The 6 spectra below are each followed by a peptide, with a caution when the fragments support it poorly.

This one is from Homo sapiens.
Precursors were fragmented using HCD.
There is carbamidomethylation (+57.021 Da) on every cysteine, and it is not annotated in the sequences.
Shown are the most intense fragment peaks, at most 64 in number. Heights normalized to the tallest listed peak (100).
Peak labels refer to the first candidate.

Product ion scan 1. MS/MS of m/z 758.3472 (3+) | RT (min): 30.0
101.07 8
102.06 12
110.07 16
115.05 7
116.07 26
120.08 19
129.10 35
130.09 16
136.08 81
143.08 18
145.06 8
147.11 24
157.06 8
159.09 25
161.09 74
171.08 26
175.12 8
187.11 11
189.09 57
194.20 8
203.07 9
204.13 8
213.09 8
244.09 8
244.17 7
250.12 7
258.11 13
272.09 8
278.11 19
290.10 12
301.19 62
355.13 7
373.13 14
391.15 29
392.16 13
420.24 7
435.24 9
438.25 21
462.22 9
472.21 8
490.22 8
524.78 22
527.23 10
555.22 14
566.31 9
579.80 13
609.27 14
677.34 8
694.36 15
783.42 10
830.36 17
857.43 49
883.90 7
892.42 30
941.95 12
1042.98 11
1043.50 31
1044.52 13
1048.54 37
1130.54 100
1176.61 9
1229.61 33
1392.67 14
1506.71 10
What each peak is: Imm-Q = 101.07, Imm-H = 110.07, int(GG) = 115.05, y1-18 = 129.10, y1-17 = 130.09, Imm-Y = 136.08, y1 = 147.11, Imm-W = 159.09, a2 = 161.09, b2-18 = 171.08, y2-17 = 187.11, b2 = 189.09, int(SD) = 203.07, y2 = 204.13, int(YN-28) = 250.12, b3-18 = 258.11, int(SSD-18) = 272.09, int(YN) = 278.11, int(SSD) = 290.10, y3 = 301.19, b4-18 = 373.13, b4 = 391.15, int(GGYN) = 392.16, y4-18 = 420.24, y4 = 438.25, a5 = 462.22, b5-18 = 472.21, b5 = 490.22, y5 = 566.31, y6-17 = 677.34, y6 = 694.36, y7 = 857.43, y15-17^2 = 883.90, y15^2 = 892.42, y16^2 = 941.95, y18^2 = 1042.98, y8 = 1043.50, y9 = 1130.54, y10 = 1229.61, y11 = 1392.67, y12 = 1506.71
Ranking:
- TSSDVGGYNYVSWYQQHPGK (99%)
Formula: C102H141N27O33
Monoisotopic mass: 2272.0185 Da
Measured neutral mass: 2272.020 Da

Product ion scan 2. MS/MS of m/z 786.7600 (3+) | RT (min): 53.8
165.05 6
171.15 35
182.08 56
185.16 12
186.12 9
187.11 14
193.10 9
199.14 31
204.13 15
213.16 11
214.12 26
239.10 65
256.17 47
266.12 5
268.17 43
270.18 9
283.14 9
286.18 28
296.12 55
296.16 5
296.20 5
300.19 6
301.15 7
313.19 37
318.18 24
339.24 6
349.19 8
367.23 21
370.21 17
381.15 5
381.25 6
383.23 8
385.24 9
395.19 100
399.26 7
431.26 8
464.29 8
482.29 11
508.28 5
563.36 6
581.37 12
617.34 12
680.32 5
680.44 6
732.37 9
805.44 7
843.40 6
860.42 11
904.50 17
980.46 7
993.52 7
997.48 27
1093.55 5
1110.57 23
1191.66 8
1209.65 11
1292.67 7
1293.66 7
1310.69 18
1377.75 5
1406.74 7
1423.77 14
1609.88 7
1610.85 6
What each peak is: y2-18 = 186.12, y2-17 = 187.11, y2 = 204.13, int(VVS-18) = 268.17, int(VVS) = 286.18, int(SVL) = 300.19, y3-17 = 301.15, y3 = 318.18, int(HQD) = 381.15, int(VVSV) = 385.24, int(VSVL) = 399.26, y4 = 431.26, y5 = 617.34, y6 = 732.37, y14^2 = 805.44, y7-17 = 843.40, y7 = 860.42, y16^2 = 904.50, y8-17 = 980.46, y8 = 997.48, y9-17 = 1093.55, y9 = 1110.57, y10 = 1209.65, y11-18 = 1292.67, y11-17 = 1293.66, y11 = 1310.69, y12-17 = 1406.74, y12 = 1423.77, y14 = 1609.88
Ranking:
- (+43.01)-STYRVVSVLTVLHQDWLNGK (99%)
Formula: C106H168N30O31
Monoisotopic mass: 2357.2492 Da
Measured neutral mass: 2357.258 Da

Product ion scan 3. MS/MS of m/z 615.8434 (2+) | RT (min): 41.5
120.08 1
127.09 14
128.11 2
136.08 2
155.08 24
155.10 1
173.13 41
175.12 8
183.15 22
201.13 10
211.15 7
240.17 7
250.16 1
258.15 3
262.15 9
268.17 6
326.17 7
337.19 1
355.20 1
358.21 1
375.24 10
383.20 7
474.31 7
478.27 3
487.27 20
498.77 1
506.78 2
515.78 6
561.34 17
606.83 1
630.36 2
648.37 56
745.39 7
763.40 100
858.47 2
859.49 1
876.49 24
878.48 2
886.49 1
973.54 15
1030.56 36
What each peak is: int(GP-28) = 127.09, int(GP) = 155.08, a2 = 173.13, y1 = 175.12, int(PI-28) = 183.15, b2 = 201.13, int(PI) = 211.15, b3 = 258.15, y2 = 262.15, int(LGP) = 268.17, int(PID) = 326.17, b4-18 = 337.19, b4 = 355.20, y3-17 = 358.21, y3 = 375.24, int(GPID) = 383.20, y4 = 474.31, y9-18^2 = 478.27, y9^2 = 487.27, y10-18^2 = 506.78, y10^2 = 515.78, y5 = 561.34, precursor-18^2 = 606.83, y6-18 = 630.36, y6 = 648.37, y7-18 = 745.39, y7 = 763.40, y8-18 = 858.47, y8 = 876.49, y9 = 973.54, y10 = 1030.56
Ranking:
- SLGPIDSSVLSR (99%)
Formula: C52H91N15O19
Monoisotopic mass: 1229.6616 Da
Measured neutral mass: 1229.672 Da

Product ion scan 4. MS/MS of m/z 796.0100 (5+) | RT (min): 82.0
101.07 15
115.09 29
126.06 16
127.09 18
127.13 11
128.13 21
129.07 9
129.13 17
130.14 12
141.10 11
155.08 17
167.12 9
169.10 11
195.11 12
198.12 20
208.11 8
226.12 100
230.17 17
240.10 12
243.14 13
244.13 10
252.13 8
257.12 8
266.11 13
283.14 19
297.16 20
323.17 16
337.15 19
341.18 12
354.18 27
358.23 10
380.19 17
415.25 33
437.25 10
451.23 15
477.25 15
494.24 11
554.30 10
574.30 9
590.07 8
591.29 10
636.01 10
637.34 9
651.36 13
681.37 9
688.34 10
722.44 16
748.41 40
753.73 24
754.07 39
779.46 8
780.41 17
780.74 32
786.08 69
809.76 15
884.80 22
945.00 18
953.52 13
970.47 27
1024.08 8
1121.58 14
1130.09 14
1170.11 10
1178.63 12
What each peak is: Imm-Q = 101.07, int(GP-28) = 127.09, y1-18 = 129.07, int(PA-28) = 141.10, int(GP) = 155.08, int(PP-28) = 167.12, int(PA) = 169.10, int(PP) = 195.11, a2 = 198.12, b2-18 = 208.11, b2 = 226.12, y2 = 244.13, int(GPP) = 252.13, int(QQ) = 257.12, b3-17 = 266.11, b3 = 283.14, int(PQA) = 297.16, y3-18 = 323.17, y3 = 341.18, int(PQQ) = 354.18, b4 = 380.19, int(PQQP) = 451.23, b5 = 477.25, int(PPAGGN) = 494.24, b6 = 574.30, y18^3 = 636.01, y12^2 = 637.34, y6 = 681.37, y22^3 = 753.73, y22^3+i = 754.07, y23^3 = 786.08, y24^3 = 809.76, y26^3 = 884.80, y18-17^2 = 945.00, b11 = 970.47, y22-17^2 = 1121.58, y22^2 = 1130.09, y23-17^2 = 1170.11, y23^2 = 1178.63
Ranking:
- PQGPPPPAGGNPQQPQAPPAGQPQGPPRPPQGGRPSRPPQ picked at isotope +1 (80%)
- other (20%)
Measured neutral mass: 3975.014 Da (M+1 peak)

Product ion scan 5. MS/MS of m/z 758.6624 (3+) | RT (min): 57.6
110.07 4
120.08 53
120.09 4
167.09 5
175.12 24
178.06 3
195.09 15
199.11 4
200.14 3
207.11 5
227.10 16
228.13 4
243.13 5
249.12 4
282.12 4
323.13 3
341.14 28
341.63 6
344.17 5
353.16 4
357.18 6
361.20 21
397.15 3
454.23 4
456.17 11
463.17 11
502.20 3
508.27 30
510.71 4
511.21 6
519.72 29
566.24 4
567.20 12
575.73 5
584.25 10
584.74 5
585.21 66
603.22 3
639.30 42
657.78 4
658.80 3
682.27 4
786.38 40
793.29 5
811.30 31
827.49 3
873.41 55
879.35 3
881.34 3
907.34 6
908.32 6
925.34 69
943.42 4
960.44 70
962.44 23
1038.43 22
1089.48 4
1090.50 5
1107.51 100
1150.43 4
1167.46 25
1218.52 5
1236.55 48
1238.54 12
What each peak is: Imm-H = 110.07, Imm-F = 120.08, y1 = 175.12, int(EP-28) = 199.11, int(NL-28) = 200.14, int(EP) = 227.10, int(NL) = 228.13, int(LE) = 243.13, int(PEN) = 341.14, b6^2 = 341.63, y2-17 = 344.17, int(ENL) = 357.18, y2 = 361.20, b7-18^2 = 397.15, int(PENL) = 454.23, b4 = 456.17, b8^2 = 463.17, y3 = 508.27, b9-18^2 = 510.71, b9-17^2 = 511.21, b9^2 = 519.72, b5-18 = 567.20, b10-17^2 = 575.73, b10^2 = 584.25, b5 = 585.21, y4 = 639.30, b11^2 = 657.78, y5 = 786.38, b7-18 = 793.29, b7 = 811.30, y6 = 873.41, b8-18 = 907.34, b8-17 = 908.32, b8 = 925.34, y7-17 = 943.42, y7 = 960.44, b9 = 1038.43, y8-18 = 1089.48, y8 = 1107.51, b10 = 1167.46, y9 = 1236.55
Ranking:
- HSACEPENLEFSSFMFWR (99%)
Formula: C102H140N26O30S2
Monoisotopic mass: 2272.9670 Da
Measured neutral mass: 2272.965 Da

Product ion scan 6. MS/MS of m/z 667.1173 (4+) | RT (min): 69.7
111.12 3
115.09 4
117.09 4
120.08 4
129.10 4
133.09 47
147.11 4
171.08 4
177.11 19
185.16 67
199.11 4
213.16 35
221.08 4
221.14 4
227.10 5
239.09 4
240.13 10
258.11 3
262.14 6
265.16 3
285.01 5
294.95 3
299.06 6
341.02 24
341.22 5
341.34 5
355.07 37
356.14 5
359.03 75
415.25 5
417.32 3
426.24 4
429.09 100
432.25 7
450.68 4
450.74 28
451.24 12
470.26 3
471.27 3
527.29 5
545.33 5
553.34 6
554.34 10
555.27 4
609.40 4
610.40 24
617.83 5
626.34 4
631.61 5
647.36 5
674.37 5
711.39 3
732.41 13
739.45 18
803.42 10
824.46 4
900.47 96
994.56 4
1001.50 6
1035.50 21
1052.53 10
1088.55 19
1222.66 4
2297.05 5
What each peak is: y1-18 = 129.10, y1 = 147.11, a2 = 185.16, b2 = 213.16, y2 = 262.14, b3 = 341.22, int(PEE) = 356.14, y4 = 432.25, y8^2 = 450.74, b4 = 470.26, int(QELR) = 527.29, y5 = 545.33, b11^2 = 647.36, y6 = 674.37, b13^2 = 732.41, b6 = 739.45, y7 = 803.42, y8 = 900.47, y10 = 1088.55
Ranking:
- VIQELRPTLNELGISTPEELGLDK picked at isotope +1 (90%)
Formula: C117H198N30O40
Monoisotopic mass: 2663.4382 Da
Measured neutral mass: 2664.440 Da (M+1 peak)